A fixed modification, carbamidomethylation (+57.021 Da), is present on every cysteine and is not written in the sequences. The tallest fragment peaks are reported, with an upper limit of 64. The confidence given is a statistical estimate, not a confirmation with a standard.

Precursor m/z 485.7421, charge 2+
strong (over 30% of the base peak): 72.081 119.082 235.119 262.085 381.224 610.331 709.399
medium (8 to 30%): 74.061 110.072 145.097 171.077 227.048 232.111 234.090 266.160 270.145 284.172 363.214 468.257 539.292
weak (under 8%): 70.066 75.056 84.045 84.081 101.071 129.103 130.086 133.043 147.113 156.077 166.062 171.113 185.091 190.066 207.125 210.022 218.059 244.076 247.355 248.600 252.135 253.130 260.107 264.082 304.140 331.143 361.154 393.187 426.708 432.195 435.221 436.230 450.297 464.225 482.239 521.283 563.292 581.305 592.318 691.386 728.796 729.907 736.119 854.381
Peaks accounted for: y1 +K 147.113, y2 +H 284.172, y3 +P 381.224, y4 +S 468.257, y5 +A 539.292, y6 +A 610.331, y7 +V 709.399, y8^2+ +C 435.221, b2 +TC 262.085, b3 +V 361.154, b4 +A 432.195, y1-H2O 129.103, y1-NH3 130.086, y2-H2O 266.160, y3-H2O 363.214, y5-H2O 521.283, y6-H2O 592.318, y7-H2O 691.386, y8-NH3^2+ 426.708, b2-H2O 244.076, a1 74.061, a2 234.090, VA internal 171.113, SP internal 185.091, PH-CO internal 207.125, CV-CO internal 232.111, PH internal 235.119, CV internal 260.107, CVA internal 331.143, ASPH internal 393.187, imm. P 70.066, imm. V 72.081, imm. K-NH3 84.081, imm. H 110.072, imm. C(cam) 133.043
Proposed sequence: TCVAASPHK (firm)
Calculated monoisotopic mass: 969.4702 Da | Precursor mass error: -0.6 ppm | Explained intensity: 70% | Source protein: Methylosome protein WDR77 (WDR77, Q9BQA1) | Organism: Homo sapiens | Stretches of unproven order: none

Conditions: organism=Homo sapiens. Sample conditions: material: cells; genotype: EGFR Y998A; extract: EGFR immunoprecipitate; method: AP-MS, Q Exactive. Ion dissociation was performed by HCD.